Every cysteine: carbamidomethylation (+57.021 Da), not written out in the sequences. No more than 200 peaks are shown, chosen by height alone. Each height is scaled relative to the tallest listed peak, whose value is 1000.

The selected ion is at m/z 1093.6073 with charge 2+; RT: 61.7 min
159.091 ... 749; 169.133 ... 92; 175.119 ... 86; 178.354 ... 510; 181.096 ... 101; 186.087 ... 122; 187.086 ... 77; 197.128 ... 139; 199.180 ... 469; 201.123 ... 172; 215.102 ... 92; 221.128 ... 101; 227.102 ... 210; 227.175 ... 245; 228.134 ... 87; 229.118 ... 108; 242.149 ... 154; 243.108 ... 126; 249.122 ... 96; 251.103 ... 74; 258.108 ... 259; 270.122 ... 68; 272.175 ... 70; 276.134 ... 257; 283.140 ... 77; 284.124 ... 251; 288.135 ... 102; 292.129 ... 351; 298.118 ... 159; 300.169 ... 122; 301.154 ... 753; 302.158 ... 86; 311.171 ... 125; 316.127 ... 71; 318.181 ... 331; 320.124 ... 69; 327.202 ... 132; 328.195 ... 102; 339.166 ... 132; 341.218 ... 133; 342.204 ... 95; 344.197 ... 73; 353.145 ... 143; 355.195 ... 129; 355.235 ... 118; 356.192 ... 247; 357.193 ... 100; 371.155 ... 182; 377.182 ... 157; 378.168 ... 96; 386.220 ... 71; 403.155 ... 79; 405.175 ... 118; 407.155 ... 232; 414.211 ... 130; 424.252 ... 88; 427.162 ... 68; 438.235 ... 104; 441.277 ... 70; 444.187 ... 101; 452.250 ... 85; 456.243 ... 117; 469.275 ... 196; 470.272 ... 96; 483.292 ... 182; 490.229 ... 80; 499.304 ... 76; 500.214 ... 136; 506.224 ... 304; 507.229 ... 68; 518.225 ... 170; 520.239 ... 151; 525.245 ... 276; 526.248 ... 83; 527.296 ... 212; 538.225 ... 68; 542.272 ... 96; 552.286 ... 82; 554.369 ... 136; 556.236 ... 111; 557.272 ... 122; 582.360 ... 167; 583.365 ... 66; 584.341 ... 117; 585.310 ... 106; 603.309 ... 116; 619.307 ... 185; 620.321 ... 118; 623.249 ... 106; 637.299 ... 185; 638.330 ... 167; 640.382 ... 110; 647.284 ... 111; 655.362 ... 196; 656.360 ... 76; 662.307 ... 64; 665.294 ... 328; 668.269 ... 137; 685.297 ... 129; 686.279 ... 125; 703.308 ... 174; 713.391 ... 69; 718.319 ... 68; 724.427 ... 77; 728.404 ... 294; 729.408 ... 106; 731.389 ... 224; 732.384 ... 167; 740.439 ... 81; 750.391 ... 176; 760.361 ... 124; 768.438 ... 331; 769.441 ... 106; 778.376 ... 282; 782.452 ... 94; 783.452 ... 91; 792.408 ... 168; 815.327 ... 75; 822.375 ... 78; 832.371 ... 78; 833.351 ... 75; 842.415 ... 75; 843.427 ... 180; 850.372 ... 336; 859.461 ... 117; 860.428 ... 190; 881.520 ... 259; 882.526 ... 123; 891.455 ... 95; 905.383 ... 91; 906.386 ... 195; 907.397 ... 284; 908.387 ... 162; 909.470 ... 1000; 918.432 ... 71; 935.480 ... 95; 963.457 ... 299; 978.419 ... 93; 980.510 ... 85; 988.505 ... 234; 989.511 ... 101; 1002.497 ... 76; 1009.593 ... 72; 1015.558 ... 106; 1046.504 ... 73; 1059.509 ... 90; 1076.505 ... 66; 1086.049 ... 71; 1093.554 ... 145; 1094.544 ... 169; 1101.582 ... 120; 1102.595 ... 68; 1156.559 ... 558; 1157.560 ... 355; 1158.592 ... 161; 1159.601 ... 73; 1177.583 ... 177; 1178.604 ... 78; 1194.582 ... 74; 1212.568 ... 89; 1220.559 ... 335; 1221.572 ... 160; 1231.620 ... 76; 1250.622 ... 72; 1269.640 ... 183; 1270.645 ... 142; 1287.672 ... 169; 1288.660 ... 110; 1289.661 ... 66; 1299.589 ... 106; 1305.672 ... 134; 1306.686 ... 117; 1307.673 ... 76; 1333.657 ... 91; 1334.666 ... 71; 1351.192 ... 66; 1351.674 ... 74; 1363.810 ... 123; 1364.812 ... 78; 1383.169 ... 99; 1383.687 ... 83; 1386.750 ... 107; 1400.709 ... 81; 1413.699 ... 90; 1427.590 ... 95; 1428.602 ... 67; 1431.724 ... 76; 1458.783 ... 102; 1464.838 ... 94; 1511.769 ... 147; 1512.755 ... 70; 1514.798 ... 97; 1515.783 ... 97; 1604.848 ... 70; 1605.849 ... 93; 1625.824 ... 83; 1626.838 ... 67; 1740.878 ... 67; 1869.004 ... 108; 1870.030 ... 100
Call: LIQGGLWLKPTGVTFQEWL
Probability: 0.99
Modifications: none
Molecular formula: C106H160N24O26
Calculated monoisotopic mass: 2185.1936 Da
Precursor error: +3.0 ppm
Bonds covered: 10 of 18
Measured neutral mass: 2185.200 Da
Peak assignments: 318.181 (y2); 1177.583 (y10); 1305.672 (y11); 1604.848 (y13); 859.461 (y14^2); 980.510 (y17^2); 227.175 (b2); 355.235 (b3); 469.275 (b5); 582.360 (b6); 768.438 (b7); 881.520 (b8); 1363.810 (b13); 1464.838 (b14); 1869.004 (b17); 300.169 (y2-18); 557.272 (y4-18); 1287.672 (y11-18); 452.250 (b5-17); 724.427 (b14-17^2); 199.180 (a2); 441.277 (a5); 740.439 (a7); 159.091 (W immonium); 583.365 (b6 13C); 769.441 (b7 13C); 882.526 (b8 13C); 1306.686 (y11 13C); 1364.812 (b13 13C); 1605.849 (y13 13C)

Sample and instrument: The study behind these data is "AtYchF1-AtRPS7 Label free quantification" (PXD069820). Taxonomy: Arabidopsis thaliana. Sample conditions: material: whole seedlings; time: 11 days old. The sample was digested using trypsin. The measurements used Orbitrap Fusion Lumos as the mass spectrometer and HCD for fragmentation.